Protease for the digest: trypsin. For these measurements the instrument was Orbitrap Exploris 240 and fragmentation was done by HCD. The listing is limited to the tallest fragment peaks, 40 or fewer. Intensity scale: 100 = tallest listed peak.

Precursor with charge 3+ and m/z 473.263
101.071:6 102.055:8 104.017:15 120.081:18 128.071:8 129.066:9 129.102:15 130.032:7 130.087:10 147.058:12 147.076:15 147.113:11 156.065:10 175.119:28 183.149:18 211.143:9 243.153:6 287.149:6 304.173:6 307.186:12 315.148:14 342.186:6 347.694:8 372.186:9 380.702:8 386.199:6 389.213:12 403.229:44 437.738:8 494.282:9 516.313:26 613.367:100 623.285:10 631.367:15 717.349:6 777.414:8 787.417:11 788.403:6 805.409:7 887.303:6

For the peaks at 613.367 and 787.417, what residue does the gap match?
The residue matching the gap of 174.050 is cysteine (C) with propionamide, residue mass 174.046.

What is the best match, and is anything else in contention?
FRKAQC[Propionamide]PIVER
Conf.: probable

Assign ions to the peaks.
ion	m/z
imm Q	101.071
imm E	102.055
imm F	120.081
y1	175.119
int(PI-CO)	183.149
int(PI)	211.143
b4-H2O^2	243.153
b2-NH3	287.149
b2	304.173
y5^2	307.186
y3-NH3	386.199
y3	403.229
y4	516.313
y5	613.367
b5	631.367
a6	777.414
y6	787.417
b6	805.409